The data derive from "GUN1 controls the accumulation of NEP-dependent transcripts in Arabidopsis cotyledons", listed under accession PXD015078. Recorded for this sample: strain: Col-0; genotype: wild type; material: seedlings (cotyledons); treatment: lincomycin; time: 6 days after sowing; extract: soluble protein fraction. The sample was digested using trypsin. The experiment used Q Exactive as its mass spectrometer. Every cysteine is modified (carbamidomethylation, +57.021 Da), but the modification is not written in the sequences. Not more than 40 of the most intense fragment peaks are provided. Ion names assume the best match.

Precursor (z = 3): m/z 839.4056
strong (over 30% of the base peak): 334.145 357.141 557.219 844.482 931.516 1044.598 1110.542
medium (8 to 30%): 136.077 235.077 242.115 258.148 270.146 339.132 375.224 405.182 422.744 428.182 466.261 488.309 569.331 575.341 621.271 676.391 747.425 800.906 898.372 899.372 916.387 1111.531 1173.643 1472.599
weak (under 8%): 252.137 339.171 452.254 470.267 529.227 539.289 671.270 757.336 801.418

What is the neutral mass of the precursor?
2515.195 Da, which is the difference m/z − 1.00728 multiplied by 3.

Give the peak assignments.
mz,ion
136.08,immonium Y
235.08,b2
242.12,internal PGS
258.15,y2-H2O
270.15,b3-CH4SO
334.15,b3
357.14,internal PGSD
375.22,y3
405.18,b4
422.74,y8++
428.18,internal PGSDA
466.26,y9++
488.31,y4
557.22,internal PGSDAE
569.33,internal PATSLV
575.34,y5
621.27,b6-H2O
676.39,y6
747.43,y7
800.91,y16++
844.48,y8
898.37,b8-H2O
899.37,b8-NH3
916.39,b8
931.52,y9
1044.60,y10
1173.64,y11
1472.60,b14

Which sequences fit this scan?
{"M[Oxidation]SVASFYNPGSDAEISPATSLVEK": "99%"}

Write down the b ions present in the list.
b2, b3, b4, b8 and b14.